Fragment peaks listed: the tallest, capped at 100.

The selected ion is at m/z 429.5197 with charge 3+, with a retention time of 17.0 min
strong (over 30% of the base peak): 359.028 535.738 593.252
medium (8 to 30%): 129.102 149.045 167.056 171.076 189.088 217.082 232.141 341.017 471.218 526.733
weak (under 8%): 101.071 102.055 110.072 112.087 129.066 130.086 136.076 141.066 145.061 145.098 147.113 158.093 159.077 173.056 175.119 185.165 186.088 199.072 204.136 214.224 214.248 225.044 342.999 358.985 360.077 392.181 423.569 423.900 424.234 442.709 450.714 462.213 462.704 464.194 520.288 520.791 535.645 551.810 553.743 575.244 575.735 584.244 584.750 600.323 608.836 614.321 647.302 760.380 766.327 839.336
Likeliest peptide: TDEGTYRCEGR [almost certain]
PTMs: none
Elemental formula: C50H79N17O21S
Precursor error: +1.2 ppm
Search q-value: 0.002
Protein match: Neural cell adhesion molecule 1 (Ncam1, P13595)
Protein positions: 182-192
Precursor neutral mass: 1285.537 Da
Identified fragments: 175.119 -> y1, 232.141 -> y2, 464.194 -> y4, 392.181 -> y6^2, 442.709 -> y7^2, 471.218 -> y8^2, 535.738 -> y9^2, 593.252 -> y10^2, 217.082 -> b2, 158.093 -> y1-17, 766.327 -> y6-17, 462.213 -> y8-18^2, 462.704 -> y8-17^2, 526.733 -> y9-18^2, 584.244 -> y10-18^2, 199.072 -> b2-18, 189.088 -> a2, 102.055 -> imm E, 112.087 -> imm R-17, 136.076 -> imm Y

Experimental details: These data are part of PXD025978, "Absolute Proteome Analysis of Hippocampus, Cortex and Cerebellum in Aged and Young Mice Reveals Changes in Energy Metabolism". The sample was taken from Mus musculus. Recorded for this sample: strain: C57BL/10J; extract: SDS lysate, MED FASP LysC and trypsin digest. The digesting enzyme was trypsin. Instrument used: Q Exactive HF. Fragmentation used: HCD.